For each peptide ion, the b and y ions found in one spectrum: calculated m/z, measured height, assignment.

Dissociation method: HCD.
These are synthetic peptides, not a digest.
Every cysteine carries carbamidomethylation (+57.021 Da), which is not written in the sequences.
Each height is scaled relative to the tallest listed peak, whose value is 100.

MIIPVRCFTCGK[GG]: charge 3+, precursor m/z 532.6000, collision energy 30
[245.132,44] [b2] [261.156,14] [y1] [318.177,14] [y2] [358.216,3] [b3] [478.208,9] [y3] [571.266,2] [y8++]
[579.255,4] [y4] [619.792,100] [y9++] [668.322,1] [b11++] [676.334,41] [y10++] [732.876,3] [y11++] [1042.456,5] [y7]
[1141.524,2] [y8] [1238.577,8] [y9]

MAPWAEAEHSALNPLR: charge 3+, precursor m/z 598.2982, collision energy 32
[175.119,10] [y1] [203.085,18] [b2] [385.256,16] [y3] [454.259,18] [y8++] [499.299,15] [y4] [518.780,3] [y9++]
[554.299,12] [y10++] [612.383,15] [y5] [618.820,16] [y11++] [654.339,100] [y12++] [683.420,20] [y6] [747.378,75] [y13++]
[770.452,43] [y7] [795.905,61] [y14++] [831.423,10] [y15++] [907.511,19] [y8] [1036.553,9] [y9] [1107.591,10] [y10]
[1236.633,6] [y11] [1307.670,9] [y12]

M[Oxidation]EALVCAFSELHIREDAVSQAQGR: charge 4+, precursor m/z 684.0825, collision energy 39
[175.119,69] [y1] [232.140,17] [y2] [277.085,72] [b2] [348.122,100] [b3] [360.199,15] [y3] [431.236,38] [y4]
[461.206,33] [b4] [559.295,19] [y5] [560.275,12] [b5] [599.306,4] [y16+++] [608.805,16] [y11++] [646.327,68] [y6]
[648.329,5] [y17+++] [665.347,34] [y12++] [725.352,20] [y19+++] [725.678,5] [b19+++] [733.877,66] [y13++] [745.395,17] [y7]
[790.419,62] [y14++] [816.432,68] [y8] [837.411,4] [b14++] [854.940,53] [y15++] [898.456,77] [y16++] [931.459,12] [y9]
[971.990,61] [y17++] [1007.509,48] [y18++] [1060.502,12] [y10] [1087.524,45] [y19++] [1088.014,48] [b19++] [1137.058,10] [y20++]

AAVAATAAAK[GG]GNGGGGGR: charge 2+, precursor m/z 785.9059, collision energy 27
[143.081,3] [b2] [242.150,30] [b3] [313.187,32] [b4] [346.183,6] [y4] [384.224,26] [b5] [403.205,7] [y5]
[460.226,14] [y6] [485.272,22] [b6] [556.309,22] [b7] [574.269,12] [y7] [594.297,14] [y13++] [627.346,26] [b8]
[629.816,18] [y14++] [631.291,77] [y8] [665.335,34] [y15++] [698.383,15] [b9] [714.869,17] [y16++] [873.429,52] [y9]
[940.521,24] [b10] [944.466,76] [y10] [1015.503,100] [y11] [1086.540,75] [y12] [1168.607,4] [b13] [1187.588,70] [y13]
[1258.625,37] [y14] [1329.662,15] [y15]

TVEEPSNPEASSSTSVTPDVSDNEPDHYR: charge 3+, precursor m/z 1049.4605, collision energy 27
[175.119,3] [y1] [201.123,41] [b2] [330.166,27] [b3] [338.182,5] [y2] [459.209,18] [b4] [465.707,4] [y7++]
[475.241,13] [y3] [616.271,5] [y10++] [687.321,14] [y5] [722.310,40] [y12++] [757.336,12] [b7] [772.834,17] [y13++]
[816.363,3] [y6] [916.408,7] [y16++] [930.406,10] [y7] [959.924,4] [y17++] [983.432,5] [b9] [1003.440,7] [y18++]
[1046.956,9] [y19++] [1082.475,9] [y20++] [1132.465,15] [y9] [1146.996,4] [y21++] [1195.523,68] [y22++] [1231.534,10] [y10]
[1252.544,7] [y23++] [1296.060,8] [y24++] [1344.586,100] [y25++] [1409.108,13] [y26++] [1443.614,32] [y12] [1473.629,28] [y27++]
[1544.661,14] [y13] [1643.730,5] [y14]

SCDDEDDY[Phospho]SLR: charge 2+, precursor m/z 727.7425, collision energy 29
[175.119,19] [y1] [248.070,43] [b2] [363.097,8] [b3] [375.235,15] [y3] [478.124,7] [b4] [618.265,17] [y4]
[684.227,6] [y10++] [733.292,20] [y5] [848.319,50] [y6] [977.361,22] [y7] [1092.388,37] [y8] [1207.415,100] [y9]

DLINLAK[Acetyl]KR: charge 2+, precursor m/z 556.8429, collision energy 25
[175.119,39] [y1] [229.118,64] [b2] [342.202,29] [b3] [386.245,75] [y6++] [442.787,66] [y7++] [456.245,37] [b4]
[473.319,13] [y3] [499.329,67] [y8++] [544.357,71] [y4] [569.329,11] [b5] [657.441,53] [y5] [771.484,100] [y6]
[884.568,11] [y7]